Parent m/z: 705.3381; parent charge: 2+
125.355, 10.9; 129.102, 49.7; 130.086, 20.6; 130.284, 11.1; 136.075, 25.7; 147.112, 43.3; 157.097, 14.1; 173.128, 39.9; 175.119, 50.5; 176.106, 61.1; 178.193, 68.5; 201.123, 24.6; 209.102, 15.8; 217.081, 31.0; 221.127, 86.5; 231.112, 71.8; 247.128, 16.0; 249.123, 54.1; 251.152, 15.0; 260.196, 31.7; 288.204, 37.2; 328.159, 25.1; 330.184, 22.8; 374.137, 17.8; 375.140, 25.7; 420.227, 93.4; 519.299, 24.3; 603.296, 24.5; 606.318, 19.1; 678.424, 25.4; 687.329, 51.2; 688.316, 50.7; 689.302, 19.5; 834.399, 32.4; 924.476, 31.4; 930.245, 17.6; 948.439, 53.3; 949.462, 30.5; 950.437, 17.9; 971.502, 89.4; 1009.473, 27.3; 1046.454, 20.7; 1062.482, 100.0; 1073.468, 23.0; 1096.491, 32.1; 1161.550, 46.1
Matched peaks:
129.102,y1-H2O
130.086,y1-NH3
147.112,y1
173.128,internal-TV-CO
201.123,internal-TV
221.127,a2
231.112,b2-H2O
249.123,b2
260.196,y2
328.159,internal-VNN
330.184,b3-H2O
420.227,y3
519.299,y4
834.399,y7
948.439,y8
1062.482,y9
1161.550,y10
Top candidate: FTVNNEGEVC[Carbamidomethyl]IK
Probability: 99%
Modifications: carbamidomethylation on C10
Formula: C60H96N16O21S
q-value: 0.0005
Protein: Long-chain-fatty-acid--CoA ligase 5 (ACSL5, Q9ULC5)
Measured neutral mass: 1408.662 Da
Order taken from the database: F1-T2, E6-E8

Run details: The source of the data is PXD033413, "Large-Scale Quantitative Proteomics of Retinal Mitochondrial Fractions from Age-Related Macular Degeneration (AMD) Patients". The sample comes from Homo sapiens. The enzyme used for digestion was trypsin. Measurements were performed with Orbitrap Fusion Lumos as the instrument.